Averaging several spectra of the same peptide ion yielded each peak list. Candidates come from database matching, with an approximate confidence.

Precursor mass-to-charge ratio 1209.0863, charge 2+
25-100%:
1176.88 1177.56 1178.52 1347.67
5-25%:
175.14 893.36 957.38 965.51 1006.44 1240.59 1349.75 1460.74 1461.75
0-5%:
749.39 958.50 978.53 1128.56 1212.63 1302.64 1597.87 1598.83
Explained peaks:
m/z 175.14: y1+
m/z 749.39: y6+
m/z 957.38: b8+
m/z 958.50: b8+ iso1
m/z 965.51: y8+
m/z 1177.56: y10+
m/z 1178.52: y10+ iso1
m/z 1212.63: a11+
m/z 1240.59: b11+
m/z 1347.67: y12+
m/z 1460.74: y13+
m/z 1461.75: y13+ iso1
m/z 1597.87: y14+
m/z 1598.83: y14+ iso1
Top candidate: LM[Oxidation]DIDSEHLGIPDSEYQAIVR (prob. 90%)
Modified residues: oxidation on M2 | Monoisotopic mass: 2416.1580 Da | Matched intensity: 80% | From protein: Proliferating cell nuclear antigen (PCNA, Q43266) | Stretches of unproven order: L1-E7, G10-I11, P12-D13, S14-E15, Y16-V20

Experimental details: The sample was obtained from Zea mays. Fragmentation: HCD. Fragment masses are of low resolution, good to about 0.5 m/z.